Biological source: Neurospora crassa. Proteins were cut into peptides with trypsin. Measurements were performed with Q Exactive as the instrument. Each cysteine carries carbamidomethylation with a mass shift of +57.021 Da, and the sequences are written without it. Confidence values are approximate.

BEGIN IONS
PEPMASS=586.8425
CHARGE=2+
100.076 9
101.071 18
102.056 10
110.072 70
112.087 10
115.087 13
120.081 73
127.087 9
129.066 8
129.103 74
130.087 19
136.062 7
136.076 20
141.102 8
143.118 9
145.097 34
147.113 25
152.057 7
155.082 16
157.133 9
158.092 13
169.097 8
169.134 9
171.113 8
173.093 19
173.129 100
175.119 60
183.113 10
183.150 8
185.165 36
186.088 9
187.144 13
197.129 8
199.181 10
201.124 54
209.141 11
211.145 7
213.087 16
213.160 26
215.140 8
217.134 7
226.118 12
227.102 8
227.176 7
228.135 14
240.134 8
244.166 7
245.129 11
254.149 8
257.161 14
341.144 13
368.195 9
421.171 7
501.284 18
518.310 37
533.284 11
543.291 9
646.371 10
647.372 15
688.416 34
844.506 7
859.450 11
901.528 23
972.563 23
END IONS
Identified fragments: 101.071 int AG-CO, 112.087 imm(R-NH3), 120.081 imm(F), 129.066 int AG, 143.118 int GI-CO, 158.092 y1-NH3, 171.113 int GI, 173.129 a2, 175.119 y1, 183.113 b2-H2O, 183.150 int IP-CO, 186.088 int AGG, 201.124 b2, 211.145 int IP, 217.134 int PF-CO, 244.166 a3, 245.129 int PF, 254.149 b3-H2O, 257.161 y2-NH3, 368.195 b5-H2O, 501.284 y4-NH3, 518.310 y4, 688.416 y6, 844.506 y8, 901.528 y9, 972.563 y10
Likeliest peptide: SLAGGVGIPFVR 0.99
PTMs: none
Elemental formula: C54H89N15O14
Monoisotopic mass: 1171.6713 Da
Mass error: -0.8 ppm
Intensity explained: 49%
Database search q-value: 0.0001
Source protein: non-specific serine/threonine protein kinase (ck-1a, V5IQ40)
Position in protein: 61-72
Residues whose order the peaks leave open: S1-L2, G5-V6, G7-I8, P9-V11